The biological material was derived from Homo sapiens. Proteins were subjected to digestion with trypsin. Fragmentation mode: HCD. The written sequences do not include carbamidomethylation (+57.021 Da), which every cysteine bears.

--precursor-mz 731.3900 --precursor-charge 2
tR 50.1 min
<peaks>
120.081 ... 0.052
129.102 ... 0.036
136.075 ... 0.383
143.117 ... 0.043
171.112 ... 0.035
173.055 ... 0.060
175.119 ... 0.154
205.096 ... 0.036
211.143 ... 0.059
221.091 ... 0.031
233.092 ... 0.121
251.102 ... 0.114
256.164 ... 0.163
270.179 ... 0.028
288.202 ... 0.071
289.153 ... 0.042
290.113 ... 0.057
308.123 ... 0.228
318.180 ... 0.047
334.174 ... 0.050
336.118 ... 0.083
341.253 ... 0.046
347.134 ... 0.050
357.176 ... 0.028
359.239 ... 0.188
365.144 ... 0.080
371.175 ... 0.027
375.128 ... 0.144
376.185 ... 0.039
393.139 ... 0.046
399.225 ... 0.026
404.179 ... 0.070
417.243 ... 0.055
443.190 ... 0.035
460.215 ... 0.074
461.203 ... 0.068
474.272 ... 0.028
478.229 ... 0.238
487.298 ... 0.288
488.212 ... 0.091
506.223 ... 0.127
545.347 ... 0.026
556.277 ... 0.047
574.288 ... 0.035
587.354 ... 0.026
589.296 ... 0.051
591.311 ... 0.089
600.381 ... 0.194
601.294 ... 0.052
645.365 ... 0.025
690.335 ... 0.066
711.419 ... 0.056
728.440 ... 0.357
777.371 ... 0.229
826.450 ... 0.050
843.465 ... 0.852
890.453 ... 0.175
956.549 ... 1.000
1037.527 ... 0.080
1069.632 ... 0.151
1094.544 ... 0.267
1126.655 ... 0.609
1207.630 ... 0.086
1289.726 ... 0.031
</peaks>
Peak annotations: 175.119 (y1+), 288.202 (y2+), 359.239 (y3+), 487.298 (y4+), 600.381 (y5+), 728.440 (y6+), 843.465 (y7+), 956.549 (y8+), 1069.632 (y9+), 1126.655 (y10+), 1289.726 (y11+), 645.365 (y11++), 173.055 (b2+), 336.118 (b3+), 393.139 (b4+), 506.223 (b5+), 711.419 (y6-NH3+), 375.128 (b4-H2O+), 488.212 (b5-H2O+), 601.294 (b6-H2O+), 308.123 (a3+), 365.144 (a4+), 478.229 (a5+), 143.117 (int. GL-CO), 171.112 (int. GL), 221.091 (int. YG), 334.174 (int. YGL), 357.176 (int. LDQ), 399.225 (int. GLLD), 136.075 (imm(Y))
Peptide call: GN[Deamidated]YGLLDQIQALR
Chance of being right: 99%
Not ruled out: none close
Calculated monoisotopic mass: 1460.7623 Da; Precursor mass error: +2.1 ppm; Explained intensity: 70%; Cleavages seen: 11 of 12; Neutral mass: 1460.765 Da; Residues the ladder does not order: G1-N2